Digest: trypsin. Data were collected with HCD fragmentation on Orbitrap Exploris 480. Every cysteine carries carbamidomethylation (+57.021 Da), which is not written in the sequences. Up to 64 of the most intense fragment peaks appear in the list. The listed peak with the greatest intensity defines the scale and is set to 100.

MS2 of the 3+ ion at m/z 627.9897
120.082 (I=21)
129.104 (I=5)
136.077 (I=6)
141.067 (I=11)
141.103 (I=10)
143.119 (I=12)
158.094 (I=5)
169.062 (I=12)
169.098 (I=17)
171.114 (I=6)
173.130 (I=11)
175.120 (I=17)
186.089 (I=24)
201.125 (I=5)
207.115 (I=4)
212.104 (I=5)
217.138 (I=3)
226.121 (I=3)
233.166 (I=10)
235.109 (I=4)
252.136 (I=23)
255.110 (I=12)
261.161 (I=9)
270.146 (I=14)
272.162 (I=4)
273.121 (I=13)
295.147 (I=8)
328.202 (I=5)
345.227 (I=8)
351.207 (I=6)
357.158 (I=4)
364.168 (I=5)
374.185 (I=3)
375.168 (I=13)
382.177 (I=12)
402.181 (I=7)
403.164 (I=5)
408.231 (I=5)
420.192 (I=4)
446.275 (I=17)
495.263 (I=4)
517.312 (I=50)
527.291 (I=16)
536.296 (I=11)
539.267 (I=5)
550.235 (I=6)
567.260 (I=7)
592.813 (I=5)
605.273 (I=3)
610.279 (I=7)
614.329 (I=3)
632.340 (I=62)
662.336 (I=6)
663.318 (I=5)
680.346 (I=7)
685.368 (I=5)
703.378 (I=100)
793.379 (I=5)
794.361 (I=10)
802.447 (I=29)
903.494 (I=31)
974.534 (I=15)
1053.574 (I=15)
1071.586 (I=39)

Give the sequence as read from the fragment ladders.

Precursor (3+) at m/z 627.9897: neutral mass 1880.947 Da.

y series, read from the C-terminus, beginning at water plus a proton (19.018):
y1 175.120: +156.102 = R
y3 345.227: +170.107 = a gap, perhaps A + V, or G + L/I
y4 446.275: +101.048 = T
y5 517.312: +71.037 = A
y6 632.340: +115.028 = D
y7 703.378: +71.038 = A
y8 802.447: +99.069 = V
y9 903.494: +101.047 = T
y10 974.534: +71.040 = A
y11 1071.586: +97.052 = P
MH+ minus the last y ion: 810.37 = an unresolved gap

Stepping through the b ions from the N-terminus, beginning from a proton (1.007):
b2 186.089: +185.082 = a gap, perhaps A + N, or G + Q
b3 273.121: +87.032 = S
b4 420.192: +147.071 = F
b5 567.260: +147.068 = F
b6 680.346: +113.086 = L/I

Between the cleavages of b 680.346 and y 1071.586, by the precursor mass: 131.03 = M

These singly charged ions give only part of the sequence: <185.082>SFFLMPATVADAT<170.107>R. Any L could be I.

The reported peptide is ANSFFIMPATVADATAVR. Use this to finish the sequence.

185.082 Da is AN, whose residues add up to 185.080.
170.107 Da is AV, whose residues add up to 170.106.
Calculated mass 1880.945 Da; observed 1880.947 Da.

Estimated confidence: 0.99
Peak labels: 703.378 y7 | 632.340 y6 | 517.312 y5 | 1071.586 y11 | 903.494 y9 | 802.447 y8 | 186.089 b2 | 252.136 internal PAT-H2O | 120.082 immonium F | 169.098 internal PA | 175.120 y1 | 446.275 y4 | 527.291 y11-H2O²⁺ | 974.534 y10 | 1053.574 y11-H2O | 270.146 internal PAT | 273.121 b3 | 255.110 b3-H2O | 382.177 internal SFF | 169.062 b2-NH3 | 143.119 internal VA-CO | 536.296 y11²⁺ | 173.130 internal TV-CO | 794.361 b7-NH3 | 233.166 internal FI-CO | 141.103 internal PA-CO | 261.161 internal FI | 345.227 y3 | 295.147 internal FF | 680.346 b6 | 402.181 b4-H2O | 567.260 b5 | 550.235 b5-NH3 | 171.114 internal VA | 662.336 b6-H2O | 201.125 internal TV | 592.813 y12-H2O²⁺ | 663.318 b6-NH3 | 408.231 internal FFI | 158.094 a2 | 685.368 y7-H2O | 793.379 b7-H2O | 328.202 y3-NH3 | 403.164 b4-NH3 | 364.168 internal SFF-H2O | 539.267 a5 | 420.192 b4 | 235.109 internal SF | 272.162 internal ATV | 207.115 internal SF-CO | 495.263 internal SFFI | 614.329 y6-H2O